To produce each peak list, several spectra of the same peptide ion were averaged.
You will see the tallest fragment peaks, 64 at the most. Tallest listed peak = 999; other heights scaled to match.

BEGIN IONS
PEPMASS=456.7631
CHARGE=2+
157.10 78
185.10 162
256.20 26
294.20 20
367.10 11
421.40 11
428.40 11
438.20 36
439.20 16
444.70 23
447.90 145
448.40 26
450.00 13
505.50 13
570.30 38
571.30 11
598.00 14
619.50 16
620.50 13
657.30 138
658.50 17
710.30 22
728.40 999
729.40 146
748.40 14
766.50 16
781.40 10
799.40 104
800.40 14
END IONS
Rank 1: LAASLYFK
How sure: 99%
Elemental formula: C45H69N9O11; Calculated monoisotopic mass: 911.5117 Da; Matched intensity: 90%; Bonds covered: 5 of 7; From protein: Importin-alpha re-exporter (kap109, O13671); Position in protein: 53-60; Protein's organism: Schizosaccharomyces pombe; Residues the ladder does not order: L5-Y6, F7-K8
Assigned peaks: 728.40 (y6), 185.10 (b2), 729.40 (y6+i), 447.90 (prec-H2O^2), 657.30 (y5), 799.40 (y7), 157.10 (a2), 570.30 (y4), 438.20 (b5-H2O), 256.20 (b3), 710.30 (y6-H2O), 294.20 (y2), 800.40 (y7+i), 571.30 (y4+i)

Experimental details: organism=Schizosaccharomyces pombe. Note that fragmentation was by CID. Fragment masses are of low resolution, good to about 0.5 m/z.